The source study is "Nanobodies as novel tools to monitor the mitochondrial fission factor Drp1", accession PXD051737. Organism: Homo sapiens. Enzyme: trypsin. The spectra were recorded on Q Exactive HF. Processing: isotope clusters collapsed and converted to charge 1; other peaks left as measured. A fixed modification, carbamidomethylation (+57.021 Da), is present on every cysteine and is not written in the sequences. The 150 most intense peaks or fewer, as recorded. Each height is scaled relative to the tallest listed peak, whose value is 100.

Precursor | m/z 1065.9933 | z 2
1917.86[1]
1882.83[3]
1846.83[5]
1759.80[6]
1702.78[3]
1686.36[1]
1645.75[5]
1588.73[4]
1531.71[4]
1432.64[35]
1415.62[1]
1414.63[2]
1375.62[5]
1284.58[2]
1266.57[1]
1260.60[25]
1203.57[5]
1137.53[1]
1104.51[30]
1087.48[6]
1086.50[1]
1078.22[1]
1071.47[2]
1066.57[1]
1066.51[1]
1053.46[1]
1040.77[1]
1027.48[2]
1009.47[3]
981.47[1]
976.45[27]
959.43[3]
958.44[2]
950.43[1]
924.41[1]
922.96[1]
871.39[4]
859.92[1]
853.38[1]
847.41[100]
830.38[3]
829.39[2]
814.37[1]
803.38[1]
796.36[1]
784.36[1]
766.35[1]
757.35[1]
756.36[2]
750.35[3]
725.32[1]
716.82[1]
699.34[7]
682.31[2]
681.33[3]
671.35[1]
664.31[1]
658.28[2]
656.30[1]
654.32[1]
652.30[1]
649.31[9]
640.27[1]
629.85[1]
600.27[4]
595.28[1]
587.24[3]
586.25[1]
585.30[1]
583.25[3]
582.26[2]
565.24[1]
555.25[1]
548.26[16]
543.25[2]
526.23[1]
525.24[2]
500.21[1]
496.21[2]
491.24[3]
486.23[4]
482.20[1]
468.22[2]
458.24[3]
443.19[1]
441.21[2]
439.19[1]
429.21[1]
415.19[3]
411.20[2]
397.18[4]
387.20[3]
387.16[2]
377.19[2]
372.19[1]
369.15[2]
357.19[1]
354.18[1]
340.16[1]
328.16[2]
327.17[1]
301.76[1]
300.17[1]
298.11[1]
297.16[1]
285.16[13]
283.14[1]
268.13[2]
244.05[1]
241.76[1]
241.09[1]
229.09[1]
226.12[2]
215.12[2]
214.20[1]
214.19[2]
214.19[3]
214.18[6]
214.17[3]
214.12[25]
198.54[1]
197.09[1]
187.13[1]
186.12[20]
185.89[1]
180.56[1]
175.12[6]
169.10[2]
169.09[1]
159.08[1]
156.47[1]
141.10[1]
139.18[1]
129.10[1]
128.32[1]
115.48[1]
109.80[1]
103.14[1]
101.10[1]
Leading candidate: NVASGGGGVGDGVQEPTTGNW[Oxidation]R, 90%
Intensity explained: 82%; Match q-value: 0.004; Source protein: Dynamin-1-like protein (DNM1L, O00429); Species: Homo sapiens; Measured neutral mass: 2129.972 Da
Ion assignments: internal AS (159.08); y1 (175.12); a2 (186.12); a2 iso1 (187.13); b2-NH3 (197.09); b2 (214.12); internal GGGG (229.09); b3-NH3 (268.13); b3 (285.16); b4-H2O (354.18); b4 (372.19); y2 (377.19); b5-H2O (411.20); b5 (429.21); a6 (458.24); b6-H2O (468.22); b6 (486.23); y3 (491.24); b7-H2O (525.24); b7-NH3 (526.23); b7 (543.25); y4 (548.26); b8-H2O (582.26); b8-NH3 (583.25); b8 (600.27); y5 (649.31); a9 (671.35); b9-H2O (681.33); b9-NH3 (682.31); b9 (699.34); y13^2 (716.82); y6 (750.35); b10 (756.36); y14-H2O^2 (757.35); y16-H2O^2 (814.37); y7-H2O (829.39); y7-NH3 (830.38); y7 (847.41); b11-H2O (853.38); b11 (871.39); y20-H2O^2 (950.43); y8-H2O (958.44); y20^2 (959.43); y8 (976.45); b13-H2O (1009.47); b13 (1027.48); y9-H2O (1086.50); y9-NH3 (1087.48); y9 (1104.51); b14-H2O (1137.53); y10 (1203.57); y11 (1260.60); b15-H2O (1266.57); b15 (1284.58); y12 (1375.62); y13-H2O (1414.63); y13 (1432.64); y14 (1531.71); y15 (1588.73); y16 (1645.75); y17 (1702.78); y18 (1759.80); y19 (1846.83); y20 (1917.86)